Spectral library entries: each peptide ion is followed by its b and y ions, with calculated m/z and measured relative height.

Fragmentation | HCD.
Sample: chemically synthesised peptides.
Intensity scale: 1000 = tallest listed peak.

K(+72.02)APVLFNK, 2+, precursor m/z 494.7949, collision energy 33
{147.113, 98} y1
{261.156, 224} y2
{261.158, 224} y4^2
{272.160, 245} b2
{359.218, 218} y6^2
{369.213, 30} b3
{394.737, 4} y7^2
{408.224, 312} y3
{468.282, 31} b4
{521.308, 347} y4
{581.366, 30} b5
{620.377, 120} y5
{717.429, 1000} y6
{728.434, 11} b6
{788.466, 108} y7

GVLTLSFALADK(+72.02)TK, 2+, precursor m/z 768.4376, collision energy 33
{147.113, 92} y1
{157.097, 176} b2
{248.160, 81} y2
{270.181, 207} b3
{371.229, 232} b4
{448.277, 245} y3
{484.313, 36} b5
{563.304, 328} y4
{634.341, 434} y5
{747.425, 452} y6
{818.462, 536} y7
{965.530, 422} y8
{1052.562, 1000} y9
{1165.646, 394} y10
{1266.694, 286} y11
{1379.778, 50} y12

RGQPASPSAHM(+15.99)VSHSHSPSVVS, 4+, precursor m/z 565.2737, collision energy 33
{106.050, 344} y1
{205.118, 179} y2
{255.643, 192} b5^2
{342.188, 274} b3
{561.930, 223} b16^3
{590.941, 425} b17^3
{652.303, 1000} b19^3
{842.392, 202} b16^2
{852.432, 181} b9
{885.908, 330} b17^2

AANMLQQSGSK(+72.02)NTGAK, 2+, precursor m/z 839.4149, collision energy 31
{143.081, 150} b2
{147.113, 27} y1
{218.150, 63} y2
{257.124, 1000} b3
{275.171, 142} y3
{376.219, 99} y4
{388.165, 364} b4
{490.262, 165} y5
{501.249, 253} b5
{589.294, 40} y11^2
{645.836, 47} y12^2
{768.378, 74} y14^2
{777.410, 163} y7
{834.432, 273} y8
{921.464, 362} y9
{1049.522, 221} y10
{1177.581, 158} y11
{1188.568, 79} b11
{1290.665, 40} y12

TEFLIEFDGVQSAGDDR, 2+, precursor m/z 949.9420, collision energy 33
{175.119, 444} y1
{231.098, 806} b2
{290.146, 410} y2
{378.166, 843} b3
{462.194, 78} y4
{491.250, 300} b4
{533.231, 45} y5
{620.263, 210} y6
{748.322, 141} y7
{847.390, 80} y8
{904.412, 719} y9
{1019.439, 427} y10
{1151.562, 53} b10
{1166.507, 684} y11
{1295.550, 1000} y12
{1408.634, 471} y13
{1521.718, 109} y14

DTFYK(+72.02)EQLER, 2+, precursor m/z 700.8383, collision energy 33
{175.119, 294} y1
{217.082, 171} b2
{304.162, 148} y2
{364.150, 98} b3
{417.246, 138} y3
{437.735, 46} y6^2
{519.267, 62} y7^2
{527.214, 29} b4
{545.304, 248} y4
{592.801, 26} y8^2
{674.347, 755} y5
{727.330, 13} b5
{874.463, 1000} y6
{1037.526, 819} y7
{1184.595, 294} y8

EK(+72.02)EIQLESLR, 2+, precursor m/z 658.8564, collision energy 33
{175.119, 264} y1
{288.203, 62} y2
{330.166, 250} b2
{375.235, 266} y3
{459.209, 188} b3
{504.278, 329} y4
{594.335, 20} y9^2
{617.362, 513} y5
{745.420, 841} y6
{858.504, 581} y7
{987.547, 1000} y8

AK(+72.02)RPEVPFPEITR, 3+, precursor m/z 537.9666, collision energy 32
{175.119, 82} y1
{276.167, 31} y2
{308.177, 356} y5^2
{327.682, 103} b5^2
{377.216, 148} b6^2
{381.711, 5} y6^2
{389.251, 133} y3
{425.743, 310} b7^2
{428.262, 68} b3
{430.237, 68} y7^2
{499.277, 23} b8^2
{518.293, 97} y4
{615.346, 1000} y5
{654.357, 331} b5
{670.870, 17} y11^2
{719.390, 8} b12^2
{753.425, 427} b6
{762.414, 53} y6
{770.928, 17} y12^2
{859.467, 234} y7
{958.536, 7} y8
{997.547, 129} b8
{1184.631, 6} y10

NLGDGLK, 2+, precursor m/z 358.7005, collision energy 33
{147.113, 1000} y1
{228.134, 90} b2
{260.197, 278} y2
{317.218, 139} y3
{432.245, 48} y4

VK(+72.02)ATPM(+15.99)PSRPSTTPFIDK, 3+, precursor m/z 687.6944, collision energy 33
{147.113, 296} y1
{262.140, 436} y2
{300.192, 681} b2
{371.229, 336} b3
{375.224, 153} y3
{472.277, 104} b4
{522.292, 32} y4
{619.345, 284} y5
{673.359, 246} y12^2
{720.393, 34} y6
{746.877, 62} y13^2
{795.403, 1000} y14^2
{845.927, 458} y15^2
{881.446, 762} y16^2
{908.472, 46} y8
{981.504, 111} y17^2
{1005.525, 75} y9
{1161.626, 21} y10
{1345.711, 278} y12
{1492.746, 21} y13
{1589.799, 33} y14

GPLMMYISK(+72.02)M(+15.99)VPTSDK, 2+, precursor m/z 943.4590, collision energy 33
{147.113, 41} y1
{155.081, 350} b2
{262.140, 63} y2
{268.166, 421} b3
{349.172, 133} y3
{399.206, 153} b4
{450.219, 57} y4
{530.247, 70} b5
{547.272, 1000} y5
{547.275, 1000} b9^2
{646.341, 155} y6
{693.310, 68} b6
{793.376, 87} y7
{806.394, 37} b7
{993.492, 85} y8
{1080.524, 277} y9
{1093.542, 10} b9
{1193.608, 160} y10
{1339.646, 10} b11
{1356.672, 160} y11
{1487.712, 102} y12
{1618.753, 34} y13
{1731.837, 12} y14

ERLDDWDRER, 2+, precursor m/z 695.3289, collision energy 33
{175.119, 1000} y1
{286.151, 136} b2
{304.162, 217} y2
{381.188, 69} y5^2
{460.263, 281} y3
{514.262, 529} b4
{552.757, 79} y8^2
{608.273, 404} b9^2
{629.289, 646} b5
{630.808, 108} y9^2
{761.369, 229} y5
{815.368, 86} b6
{876.396, 172} y6
{930.395, 384} b7
{1086.496, 121} b8
{1215.539, 95} b9

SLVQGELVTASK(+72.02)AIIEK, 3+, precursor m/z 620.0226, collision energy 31
{147.113, 416} y1
{195.123, 74} y3^2
{201.123, 1000} b2
{276.155, 403} y2
{287.184, 19} y5^2
{300.192, 391} b3
{387.242, 95} y6^2
{389.239, 426} y3
{430.758, 112} y7^2
{485.272, 7} b5
{502.324, 193} y4
{516.800, 86} y9^2
{573.361, 523} y5
{614.314, 236} b6
{643.354, 12} b12^2
{727.398, 191} b7
{773.477, 241} y6
{826.467, 138} b8
{860.509, 466} y7
{927.515, 32} b9
{931.546, 365} y8
{998.552, 71} b10
{1032.594, 434} y9
{1131.662, 94} y10
{1244.746, 58} y11

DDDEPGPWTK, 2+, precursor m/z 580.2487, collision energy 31
{147.113, 306} y1
{231.061, 549} b2
{248.160, 141} y2
{343.187, 133} y6^2
{346.088, 558} b3
{434.240, 40} y3
{465.222, 26} y8^2
{475.131, 54} b4
{531.293, 183} y4
{588.314, 279} y5
{685.367, 1000} y6
{814.409, 45} y7
{912.337, 7} b8
{929.436, 40} y8